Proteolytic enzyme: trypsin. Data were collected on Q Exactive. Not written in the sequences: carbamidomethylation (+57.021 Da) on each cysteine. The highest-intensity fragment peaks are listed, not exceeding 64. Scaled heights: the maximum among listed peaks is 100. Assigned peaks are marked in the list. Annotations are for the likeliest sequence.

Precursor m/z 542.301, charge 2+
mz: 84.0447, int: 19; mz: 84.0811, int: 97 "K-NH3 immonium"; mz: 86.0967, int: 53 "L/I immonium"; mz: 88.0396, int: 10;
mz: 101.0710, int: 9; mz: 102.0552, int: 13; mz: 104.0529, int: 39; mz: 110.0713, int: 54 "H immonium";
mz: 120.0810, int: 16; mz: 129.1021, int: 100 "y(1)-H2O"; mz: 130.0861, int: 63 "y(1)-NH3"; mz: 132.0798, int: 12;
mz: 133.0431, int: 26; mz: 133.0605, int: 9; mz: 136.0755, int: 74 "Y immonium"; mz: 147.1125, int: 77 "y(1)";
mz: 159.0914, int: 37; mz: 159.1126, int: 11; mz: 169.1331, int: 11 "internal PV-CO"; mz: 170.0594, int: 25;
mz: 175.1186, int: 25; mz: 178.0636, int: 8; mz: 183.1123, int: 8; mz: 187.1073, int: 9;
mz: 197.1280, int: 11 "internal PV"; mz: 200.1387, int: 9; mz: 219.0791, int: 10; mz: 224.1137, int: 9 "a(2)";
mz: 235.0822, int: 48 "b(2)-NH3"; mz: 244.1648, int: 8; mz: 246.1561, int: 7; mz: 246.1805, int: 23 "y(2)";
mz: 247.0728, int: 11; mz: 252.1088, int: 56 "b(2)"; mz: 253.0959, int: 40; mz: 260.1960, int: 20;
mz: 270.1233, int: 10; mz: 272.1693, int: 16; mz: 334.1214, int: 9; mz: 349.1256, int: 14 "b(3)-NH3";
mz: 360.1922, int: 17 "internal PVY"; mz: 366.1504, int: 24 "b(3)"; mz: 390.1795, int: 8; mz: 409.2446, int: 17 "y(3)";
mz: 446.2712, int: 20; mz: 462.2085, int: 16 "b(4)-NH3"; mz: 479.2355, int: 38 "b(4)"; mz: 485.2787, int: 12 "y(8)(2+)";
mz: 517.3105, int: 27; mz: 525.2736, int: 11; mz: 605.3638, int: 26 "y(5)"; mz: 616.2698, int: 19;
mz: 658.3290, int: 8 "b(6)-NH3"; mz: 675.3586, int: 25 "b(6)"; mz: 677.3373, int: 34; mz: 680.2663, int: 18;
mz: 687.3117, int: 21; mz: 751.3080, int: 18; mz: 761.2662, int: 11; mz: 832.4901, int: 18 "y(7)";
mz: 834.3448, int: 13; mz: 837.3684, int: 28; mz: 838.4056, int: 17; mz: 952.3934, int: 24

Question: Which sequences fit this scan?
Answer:
1. NHNLPVYVK	confident
Probably mixed in: MDCCASIAR (2+, m/z 542.22): y(1) = 175.12 | y(2) = 246.16 | b(2) = 247.07 | y(4) = 446.27 | y(5) = 517.31 | y(6) = 677.34 | y(7) = 837.37 | y(8) = 952.39